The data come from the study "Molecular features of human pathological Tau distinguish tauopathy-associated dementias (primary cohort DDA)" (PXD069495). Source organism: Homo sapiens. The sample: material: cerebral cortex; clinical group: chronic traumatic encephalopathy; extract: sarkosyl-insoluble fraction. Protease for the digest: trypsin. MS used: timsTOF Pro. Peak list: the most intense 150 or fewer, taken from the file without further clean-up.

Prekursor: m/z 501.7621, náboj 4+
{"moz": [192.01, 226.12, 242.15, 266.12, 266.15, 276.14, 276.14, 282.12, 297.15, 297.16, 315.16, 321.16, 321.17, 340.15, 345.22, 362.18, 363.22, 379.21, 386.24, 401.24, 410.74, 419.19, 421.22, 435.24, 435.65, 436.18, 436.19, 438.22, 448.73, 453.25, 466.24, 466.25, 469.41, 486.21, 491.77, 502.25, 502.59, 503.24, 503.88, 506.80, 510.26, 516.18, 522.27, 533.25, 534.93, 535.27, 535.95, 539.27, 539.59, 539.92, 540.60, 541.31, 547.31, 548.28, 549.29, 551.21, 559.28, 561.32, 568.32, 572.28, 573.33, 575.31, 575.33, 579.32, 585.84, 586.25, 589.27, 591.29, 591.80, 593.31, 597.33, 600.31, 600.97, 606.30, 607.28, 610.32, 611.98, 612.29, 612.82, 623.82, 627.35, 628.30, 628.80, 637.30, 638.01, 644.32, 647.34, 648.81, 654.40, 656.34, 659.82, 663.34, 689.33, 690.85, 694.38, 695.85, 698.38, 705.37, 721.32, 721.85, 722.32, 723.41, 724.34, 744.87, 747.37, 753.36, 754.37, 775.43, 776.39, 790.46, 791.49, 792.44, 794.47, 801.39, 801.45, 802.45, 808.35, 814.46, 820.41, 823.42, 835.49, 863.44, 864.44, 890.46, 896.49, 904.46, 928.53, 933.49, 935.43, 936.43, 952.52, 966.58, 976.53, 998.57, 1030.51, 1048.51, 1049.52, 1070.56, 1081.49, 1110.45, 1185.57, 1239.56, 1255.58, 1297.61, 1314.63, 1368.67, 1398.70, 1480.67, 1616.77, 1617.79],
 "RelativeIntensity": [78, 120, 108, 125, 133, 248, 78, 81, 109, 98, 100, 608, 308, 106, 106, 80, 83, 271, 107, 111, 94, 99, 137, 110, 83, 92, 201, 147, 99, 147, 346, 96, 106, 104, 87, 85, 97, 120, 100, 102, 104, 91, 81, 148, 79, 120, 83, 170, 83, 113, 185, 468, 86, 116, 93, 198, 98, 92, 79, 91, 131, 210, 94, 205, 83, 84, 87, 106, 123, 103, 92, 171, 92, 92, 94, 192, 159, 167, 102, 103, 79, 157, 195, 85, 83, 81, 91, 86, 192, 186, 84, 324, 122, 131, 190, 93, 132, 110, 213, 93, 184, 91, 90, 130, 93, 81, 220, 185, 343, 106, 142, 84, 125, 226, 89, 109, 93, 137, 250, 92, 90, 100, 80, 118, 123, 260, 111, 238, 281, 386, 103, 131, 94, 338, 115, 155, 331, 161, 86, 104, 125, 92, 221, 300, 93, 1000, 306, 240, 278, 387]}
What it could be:
- GLSLQHIGRPHSGIDDC(+71.04)K | fairly confident
PTMs: propionamide on C17
Formula: C84H138N28O27S
Calculated mass: 2003.0007 Da
Precursor error: +9.3 ppm
From protein: ERI1 exoribonuclease 3 (ERI3, O43414)
Residues the ladder does not order: G1-L2, S3-Q5, G8-H11, G13-I14, C17-K18
Matched peaks:
321.16  y2
436.19  y3
551.21  y4
721.32  y6
808.35  y7
1255.58  y11
628.30  y11 2+
419.19  y11 3+
1368.67  y12
753.36  y13 2+
611.98  y16 3+
1616.77  y14-NH3
776.39  b15-NH3 2+
722.32  y6 iso1
1617.79  y14-NH3 iso1